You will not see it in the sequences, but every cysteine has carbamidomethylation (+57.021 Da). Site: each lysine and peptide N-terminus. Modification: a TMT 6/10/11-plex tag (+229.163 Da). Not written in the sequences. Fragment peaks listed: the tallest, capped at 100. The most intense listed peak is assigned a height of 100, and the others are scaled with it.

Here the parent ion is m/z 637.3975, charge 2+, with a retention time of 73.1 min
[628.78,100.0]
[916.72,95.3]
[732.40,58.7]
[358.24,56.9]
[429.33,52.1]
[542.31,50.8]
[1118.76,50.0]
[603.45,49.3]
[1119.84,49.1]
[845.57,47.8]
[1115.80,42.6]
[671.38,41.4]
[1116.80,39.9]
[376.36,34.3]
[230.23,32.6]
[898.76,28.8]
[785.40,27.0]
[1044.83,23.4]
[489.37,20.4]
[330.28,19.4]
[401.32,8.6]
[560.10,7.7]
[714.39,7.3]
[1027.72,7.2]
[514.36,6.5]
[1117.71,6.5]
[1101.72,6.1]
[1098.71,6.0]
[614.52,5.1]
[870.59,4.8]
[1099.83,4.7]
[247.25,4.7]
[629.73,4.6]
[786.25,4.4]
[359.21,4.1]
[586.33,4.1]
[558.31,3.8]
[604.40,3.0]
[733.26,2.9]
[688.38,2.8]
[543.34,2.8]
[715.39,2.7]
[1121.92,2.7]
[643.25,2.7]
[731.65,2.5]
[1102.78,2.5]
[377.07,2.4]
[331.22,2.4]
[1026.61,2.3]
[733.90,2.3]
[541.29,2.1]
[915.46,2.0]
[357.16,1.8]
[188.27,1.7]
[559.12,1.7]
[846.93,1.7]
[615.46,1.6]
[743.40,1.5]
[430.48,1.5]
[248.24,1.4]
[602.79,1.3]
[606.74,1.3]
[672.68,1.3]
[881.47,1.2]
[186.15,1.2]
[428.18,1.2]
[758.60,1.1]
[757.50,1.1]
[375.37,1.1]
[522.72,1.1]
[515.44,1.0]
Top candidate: QAIENLK (confidence 99%)
PTMs: only the fixed ones
Theoretical neutral mass: 1272.7807 Da
Explained intensity: 65%
Bond coverage: 6 of 6
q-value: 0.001
Peak identities:
a1: 330.28
b1: 358.24
y1: 376.36
a2: 401.32
b2: 429.33
b2 13C: 430.48
y2: 489.37
a3: 514.36
b3: 542.31
b3 13C: 543.34
y3-NH3: 586.33
y3: 603.45
y3 13C: 604.40
parent-H2O 2+: 628.78
b4: 671.38
y4-H2O: 714.39
y4: 732.40
y4 13C: 733.26
b5: 785.40
b5 13C: 786.25
y5: 845.57
a6: 870.59
y6: 916.72

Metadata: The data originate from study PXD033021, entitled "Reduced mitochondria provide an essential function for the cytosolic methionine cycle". Sampled organism(s): Paratrimastix pyriformis. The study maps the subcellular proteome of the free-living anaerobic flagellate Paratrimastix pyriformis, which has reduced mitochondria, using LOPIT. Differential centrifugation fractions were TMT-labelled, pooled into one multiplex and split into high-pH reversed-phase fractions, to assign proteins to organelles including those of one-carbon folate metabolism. Recorded for this sample: material: cells; tmt channels: differential centrifugation subcellular fractions (LOPIT). The protease here was trypsin. Instrument: Orbitrap Fusion, CID. Fragment tolerance: 0.5 m/z.